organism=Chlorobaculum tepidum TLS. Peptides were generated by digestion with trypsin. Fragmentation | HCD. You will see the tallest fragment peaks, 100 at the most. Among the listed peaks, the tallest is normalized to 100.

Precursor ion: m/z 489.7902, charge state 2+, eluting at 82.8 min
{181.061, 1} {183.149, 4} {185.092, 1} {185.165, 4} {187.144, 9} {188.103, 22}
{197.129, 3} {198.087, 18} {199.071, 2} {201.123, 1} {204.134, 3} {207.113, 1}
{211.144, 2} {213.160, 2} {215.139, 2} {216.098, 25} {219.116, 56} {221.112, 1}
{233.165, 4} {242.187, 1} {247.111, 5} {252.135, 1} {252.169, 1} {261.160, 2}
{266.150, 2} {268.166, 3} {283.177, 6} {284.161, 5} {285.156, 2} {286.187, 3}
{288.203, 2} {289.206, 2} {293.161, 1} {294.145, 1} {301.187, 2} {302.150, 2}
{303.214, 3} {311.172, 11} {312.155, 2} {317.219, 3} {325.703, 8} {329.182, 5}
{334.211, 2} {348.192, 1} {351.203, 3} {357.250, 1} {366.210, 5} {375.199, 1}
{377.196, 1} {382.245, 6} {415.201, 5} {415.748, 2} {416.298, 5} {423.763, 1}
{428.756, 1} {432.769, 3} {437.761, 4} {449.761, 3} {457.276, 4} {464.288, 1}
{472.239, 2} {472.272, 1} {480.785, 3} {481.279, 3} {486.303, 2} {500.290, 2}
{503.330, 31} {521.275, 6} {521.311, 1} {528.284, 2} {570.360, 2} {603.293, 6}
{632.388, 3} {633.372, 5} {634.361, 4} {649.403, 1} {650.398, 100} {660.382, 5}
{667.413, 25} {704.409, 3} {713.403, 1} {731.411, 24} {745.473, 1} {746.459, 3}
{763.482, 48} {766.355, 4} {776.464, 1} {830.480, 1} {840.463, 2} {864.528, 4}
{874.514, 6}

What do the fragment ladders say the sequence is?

A precursor at m/z 489.7902 with charge 2+ means a neutral mass of 977.566 Da.

y ladder, read from the C-terminal end, beginning with water plus a proton (19.018):
y2 303.214: +284.196 = a gap consistent with K + R
y3 416.298: +113.084 = L/I
y4 503.330: +87.032 = S
y5 650.398: +147.068 = F
y6 763.482: +113.084 = L/I
y7 864.528: +101.046 = T
From the final y ion to the full peptide (MH+): 114.05 = N

Here is the b series, read from the N-terminus and starting from a proton (1.007):
b2 216.098: +215.091 = a gap consistent with N + T, or Q + S
b3 329.182: +113.084 = L/I

That gives NTLFSL<gap 284.196>; these steps do not settle the rest. Read L as L or I.

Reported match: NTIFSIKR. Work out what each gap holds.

Gap 284.196 -> KR (284.196)
The whole peptide comes to 977.566 Da, against 977.566 measured.

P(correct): 99%
What each peak is:
650.398  y5
763.482  y6
503.330  y4
216.098  b2
188.103  a2
198.087  b2-18
311.172  b3-18
187.144  TI-28 internal
325.703  y5^2
382.245  y6^2
329.182  b3
633.372  y5-17
416.298  y3
864.528  y7
233.165  IF-28 internal
303.214  y2
480.785  prec-18^2
432.769  y7^2
481.279  prec-17^2
286.187  y2-17
632.388  y5-18
197.129  TI-18 internal
746.459  y6-17
215.139  TI internal
199.071  b2-17
312.155  b3-17
486.303  y4-17
301.187  a3
261.160  IF internal
252.169  y4^2
348.192  IFS internal
201.123  SI internal
423.763  y7-18^2
745.473  y6-18
242.187  IK internal
Looks chimeric with: M[+15.9949]VPLGM[+15.9949]LGK/2 at m/z 489.26, with y2 204.134, b2 247.111, y3 317.219, y5 521.275, y6 634.361, y7 731.411, y8 830.480